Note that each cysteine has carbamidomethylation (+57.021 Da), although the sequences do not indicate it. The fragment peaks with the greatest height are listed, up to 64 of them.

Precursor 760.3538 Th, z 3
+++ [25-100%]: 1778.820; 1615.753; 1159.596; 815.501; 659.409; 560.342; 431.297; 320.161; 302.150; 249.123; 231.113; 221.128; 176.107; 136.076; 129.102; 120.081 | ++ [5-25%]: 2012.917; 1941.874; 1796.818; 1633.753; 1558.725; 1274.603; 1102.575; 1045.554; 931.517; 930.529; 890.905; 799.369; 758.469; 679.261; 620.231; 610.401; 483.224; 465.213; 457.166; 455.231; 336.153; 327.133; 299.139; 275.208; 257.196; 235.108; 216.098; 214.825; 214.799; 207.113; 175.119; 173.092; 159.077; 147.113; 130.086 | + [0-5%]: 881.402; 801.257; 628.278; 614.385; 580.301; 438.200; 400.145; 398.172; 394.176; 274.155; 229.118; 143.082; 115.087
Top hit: FTAYYGGTGSDGGDDGVVEGVKK - 99%
Formula: C99H147N25O37; Cleavages seen: 14 of 22; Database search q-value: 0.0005; Protein: Uncharacterized protein (LOC100827723, I1IQE0); Position in protein: 101-123; Order not fixed by the main ion series: F1-T2, G6-D11, G16-V17, G20-V21
Peak assignments: 302.15 is b3-18, 231.11 is b2-18, 120.08 is F immonium, 1615.75 is y18-18, 136.08 is Y immonium, 129.10 is y1-18, 1778.82 is y19-18, 221.13 is a2, 1159.60 is y12, 659.41 is y6, 249.12 is b2, 815.50 is y8, 560.34 is y5, 431.30 is y4, 320.16 is b3, 207.11 is int AY-28, 455.23 is a4, 275.21 is y2, 1558.73 is y17-18, 147.11 is y1, 235.11 is int AY, 299.14 is int YY-28, 930.53 is y9, 1633.75 is y18, 1796.82 is y19, 1941.87 is y20-18, 483.22 is b4, 336.15 is int TAY, 2012.92 is y21-18, 465.21 is b4-18, 130.09 is y1-17, 1102.58 is y11, 257.20 is y2-18, 159.08 is int GT, 1045.55 is y10, 216.10 is int GGT, 327.13 is int YY, 173.09 is int TA, 580.30 is y12^2+, 628.28 is b5-18, 229.12 is int VE, 398.17 is int AYY

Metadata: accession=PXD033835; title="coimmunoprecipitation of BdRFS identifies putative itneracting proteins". Taxon: Brachypodium distachyon. The sample was digested using trypsin. Measured on Q Exactive HF. Note that fragments of known charge are reported as if singly charged.